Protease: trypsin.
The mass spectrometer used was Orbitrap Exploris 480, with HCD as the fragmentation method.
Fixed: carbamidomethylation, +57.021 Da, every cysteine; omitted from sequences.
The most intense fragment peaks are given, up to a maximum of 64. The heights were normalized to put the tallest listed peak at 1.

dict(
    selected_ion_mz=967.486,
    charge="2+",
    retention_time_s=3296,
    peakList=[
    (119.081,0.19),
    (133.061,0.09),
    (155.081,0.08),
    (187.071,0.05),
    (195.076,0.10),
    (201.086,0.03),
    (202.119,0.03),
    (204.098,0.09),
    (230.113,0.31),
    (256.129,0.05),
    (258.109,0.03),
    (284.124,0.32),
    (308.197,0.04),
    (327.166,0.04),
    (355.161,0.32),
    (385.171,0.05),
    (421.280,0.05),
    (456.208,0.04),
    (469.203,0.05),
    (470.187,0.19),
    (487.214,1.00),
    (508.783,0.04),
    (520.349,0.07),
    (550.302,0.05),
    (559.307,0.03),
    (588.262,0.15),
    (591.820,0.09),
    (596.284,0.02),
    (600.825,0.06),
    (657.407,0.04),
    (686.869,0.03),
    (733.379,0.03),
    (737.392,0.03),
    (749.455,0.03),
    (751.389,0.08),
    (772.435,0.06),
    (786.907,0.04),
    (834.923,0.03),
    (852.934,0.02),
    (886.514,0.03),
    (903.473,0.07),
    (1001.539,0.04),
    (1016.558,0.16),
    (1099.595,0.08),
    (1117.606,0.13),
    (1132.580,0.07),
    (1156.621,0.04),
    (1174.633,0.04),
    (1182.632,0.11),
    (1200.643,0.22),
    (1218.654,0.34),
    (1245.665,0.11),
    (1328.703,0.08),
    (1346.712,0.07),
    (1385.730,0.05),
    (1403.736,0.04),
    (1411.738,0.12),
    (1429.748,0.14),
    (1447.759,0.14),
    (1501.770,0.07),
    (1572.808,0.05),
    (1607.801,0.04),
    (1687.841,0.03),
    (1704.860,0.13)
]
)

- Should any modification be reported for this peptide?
  None.

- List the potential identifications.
  #1 TQPPLIVHDMLTTPGEAN (confidence 99%)

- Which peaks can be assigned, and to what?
  133.061: y1; 204.098: y2; 487.214: y5; 588.262: y6; 1607.801: y15; 1704.860: y16; 852.934: y16++; 230.113: b2; 327.166: b3; 749.455: b7; 886.514: b8; 1001.539: b9; 1132.580: b10; 1245.665: b11; 1346.712: b12; 1447.759: b13; 187.071: y2-NH3; 469.203: y5-H2O; 470.187: y5-NH3; 1687.841: y16-NH3; 1328.703: b12-H2O; 1429.748: b13-H2O; 202.119: a2; 155.081: internal PG; 201.086: internal EA; 256.129: internal TPG; 258.109: internal GEA; 284.124: internal PGE; 308.197: internal PPL; 355.161: internal PGEA; 385.171: internal TPGE; 421.280: internal PPLI; 520.349: internal PPLIV; 657.407: internal PPLIVH

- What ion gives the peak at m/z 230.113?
  m/z: 230.113 | Ion: b2 | Description: the first 2 residues (TQ), charge 1+

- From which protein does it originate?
  Cupin type-1 domain-containing protein (HID58_056480, A0ABQ8APP6, Brassica napus), residues 218 to 235 (shared; other genes: 3).